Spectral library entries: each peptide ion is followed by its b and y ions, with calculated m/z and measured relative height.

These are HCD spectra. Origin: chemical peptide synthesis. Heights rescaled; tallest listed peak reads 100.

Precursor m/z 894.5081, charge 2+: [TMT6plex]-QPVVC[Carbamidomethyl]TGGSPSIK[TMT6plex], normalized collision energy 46
358.229 100 b1
376.276 49 y1
455.282 22 b2
489.360 13 y2
554.350 23 b3
576.392 8 y3
653.418 9 b4
673.445 27 y4
760.477 5 y5
813.449 2 b5
817.498 2 y6
874.520 5 y7
975.567 2 y8
1028.540 1 b8
1135.598 1 y9

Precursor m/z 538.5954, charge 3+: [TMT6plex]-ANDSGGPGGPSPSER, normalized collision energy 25
175.119 4 y1
244.627 8 y4(2+)
336.669 29 y6(2+)
365.180 6 y7(2+)
442.217 100 y9(2+)
470.728 14 y10(2+)
488.246 26 y4
530.277 17 b3
575.278 8 y5
617.309 8 b4
672.331 89 y6
674.331 21 b5
729.353 32 y7
731.352 97 b6
786.374 33 y8
883.427 13 y9
885.426 12 b8
942.448 22 b9

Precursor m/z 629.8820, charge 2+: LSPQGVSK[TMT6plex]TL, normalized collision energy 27
201.123 2 b2
481.298 2 y7(2+)
513.811 2 b8(2+)
529.824 100 y8(2+)
564.335 3 b9(2+)
573.340 7 y9(2+)
582.325 2 b6
590.407 3 y3
677.440 12 y4
776.508 2 y5
833.529 9 y6
961.588 1 y7
1058.641 2 y8

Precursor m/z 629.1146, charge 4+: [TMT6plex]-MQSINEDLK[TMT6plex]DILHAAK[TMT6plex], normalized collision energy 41
328.208 26 y4(2+)
361.211 12 b1
376.276 36 y1
384.750 2 y5(2+)
447.313 64 y2
489.269 17 b2
518.350 85 y3
576.301 36 b3
655.409 30 y4
677.435 2 y8(2+)
689.385 15 b4
733.977 2 y9(2+)
759.424 6 b9(2+)
768.493 7 y5
791.490 1 y10(2+)
803.428 9 b5
816.937 100 b10(2+)
856.011 1 y11(2+)
873.479 22 b11(2+)
881.577 1 y6
913.033 2 y12(2+)
930.021 12 b12(2+)
932.471 3 b6
996.604 1 y7
1047.498 13 b7
1160.582 2 b8

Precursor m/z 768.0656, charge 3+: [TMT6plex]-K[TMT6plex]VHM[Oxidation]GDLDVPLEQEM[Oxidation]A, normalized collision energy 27
237.090 23 y2
366.133 8 y3
494.192 4 y4
571.823 7 b6(2+)
623.234 2 y5
628.365 3 b7(2+)
685.879 42 b8(2+)
735.413 100 b9(2+)
783.939 7 b10(2+)
833.371 9 y7
840.481 23 b11(2+)
905.003 24 b12(2+)
969.032 10 b13(2+)
1033.553 10 b14(2+)
1469.819 2 b9

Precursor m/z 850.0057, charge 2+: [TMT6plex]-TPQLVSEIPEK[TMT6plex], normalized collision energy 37
331.218 49 b1
376.276 29 y1
505.318 3 y2
556.329 15 b3
602.371 100 y3
669.413 19 b4
684.900 1 y10(2+)
715.455 17 y4
768.482 14 b5
844.498 5 y5
855.514 7 b6
931.530 23 y6
984.556 24 b7
1030.598 11 y7
1097.640 13 b8
1143.682 5 y8
1271.741 1 y9
1323.736 1 b10
1368.794 11 y10

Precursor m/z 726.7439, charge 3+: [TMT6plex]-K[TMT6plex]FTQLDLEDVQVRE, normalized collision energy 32
148.060 1 y1
294.218 7 b1(2+)
304.162 4 y2
367.752 8 b2(2+)
403.230 4 y3
418.276 18 b3(2+)
482.305 42 b4(2+)
531.289 5 y4
538.847 20 b5(2+)
587.428 4 b1
596.361 100 b6(2+)
630.357 43 y5
652.903 17 b7(2+)
734.497 2 b2
745.384 15 y6
774.937 67 b9(2+)
824.472 10 b10(2+)
835.544 2 b3
874.427 11 y7
888.501 6 b11(2+)
938.035 2 b12(2+)
963.603 4 b4
987.511 23 y8
1102.537 14 y9
1191.714 1 b6
1215.622 7 y10
1343.680 2 y11
1444.728 2 y12

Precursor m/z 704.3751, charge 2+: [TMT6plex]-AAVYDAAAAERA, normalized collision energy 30
246.156 26 y2
301.207 64 b1
372.244 57 b2
446.236 20 y4
471.313 45 b3
517.273 12 y5
588.310 19 y6
634.376 15 b4
659.347 100 y7
749.403 70 b5
820.440 17 b6
891.477 11 b7
937.437 17 y9
962.514 10 b8
1036.506 11 y10

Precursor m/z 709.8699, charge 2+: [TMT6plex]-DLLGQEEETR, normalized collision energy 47
175.119 46 y1
276.167 54 y2
345.197 100 b1
405.209 9 y3
458.281 45 b2
534.252 8 y4
571.365 24 b3
628.387 16 b4
663.294 2 y5
756.445 9 b5
848.374 4 y7
885.488 4 b6
961.458 2 y8
1014.531 1 b7
1074.543 5 y9

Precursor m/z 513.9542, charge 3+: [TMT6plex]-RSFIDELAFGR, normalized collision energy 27
175.119 5 y1
193.639 1 b1(2+)
232.140 3 y2
237.155 4 b2(2+)
310.690 2 b3(2+)
367.232 4 b4(2+)
379.209 7 y3
424.745 100 b5(2+)
450.246 18 y4
489.266 23 b6(2+)
545.808 14 b7(2+)
563.330 14 y5
581.327 21 b8(2+)
654.861 9 b9(2+)
683.372 8 b10(2+)
692.373 43 y6
807.400 6 y7
920.484 1 y8
1161.646 1 b8